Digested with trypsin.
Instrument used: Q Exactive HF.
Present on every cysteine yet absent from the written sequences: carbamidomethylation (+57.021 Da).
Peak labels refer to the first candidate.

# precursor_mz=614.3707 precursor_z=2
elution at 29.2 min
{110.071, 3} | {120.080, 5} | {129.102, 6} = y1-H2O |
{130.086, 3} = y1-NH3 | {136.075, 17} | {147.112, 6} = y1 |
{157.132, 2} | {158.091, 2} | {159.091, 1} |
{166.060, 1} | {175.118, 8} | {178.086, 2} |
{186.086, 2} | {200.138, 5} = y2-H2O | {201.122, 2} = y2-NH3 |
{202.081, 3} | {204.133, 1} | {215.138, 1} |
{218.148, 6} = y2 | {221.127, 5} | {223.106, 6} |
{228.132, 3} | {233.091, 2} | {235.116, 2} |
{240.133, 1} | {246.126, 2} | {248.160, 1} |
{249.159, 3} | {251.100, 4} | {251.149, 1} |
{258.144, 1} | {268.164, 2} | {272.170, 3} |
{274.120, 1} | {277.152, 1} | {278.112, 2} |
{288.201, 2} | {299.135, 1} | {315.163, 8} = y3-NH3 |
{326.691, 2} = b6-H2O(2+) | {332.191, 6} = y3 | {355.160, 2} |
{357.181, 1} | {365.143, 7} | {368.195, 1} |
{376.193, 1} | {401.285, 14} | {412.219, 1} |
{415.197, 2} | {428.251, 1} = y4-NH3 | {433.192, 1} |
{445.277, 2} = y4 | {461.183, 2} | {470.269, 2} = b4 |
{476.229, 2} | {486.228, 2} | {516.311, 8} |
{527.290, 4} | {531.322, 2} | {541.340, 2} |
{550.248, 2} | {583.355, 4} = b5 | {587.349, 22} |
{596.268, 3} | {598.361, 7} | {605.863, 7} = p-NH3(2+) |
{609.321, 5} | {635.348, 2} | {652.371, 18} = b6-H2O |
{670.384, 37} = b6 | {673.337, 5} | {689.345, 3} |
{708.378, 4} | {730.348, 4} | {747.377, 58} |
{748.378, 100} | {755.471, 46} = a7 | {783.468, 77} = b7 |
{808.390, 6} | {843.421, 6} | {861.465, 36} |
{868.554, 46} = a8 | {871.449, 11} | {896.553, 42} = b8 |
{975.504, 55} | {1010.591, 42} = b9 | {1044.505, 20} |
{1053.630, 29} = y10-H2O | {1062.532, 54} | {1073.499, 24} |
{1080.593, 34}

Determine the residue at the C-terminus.
K = lysine.

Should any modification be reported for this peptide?
No, there is none to report.

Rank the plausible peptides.
RAELLSIINAK (confidence 99%)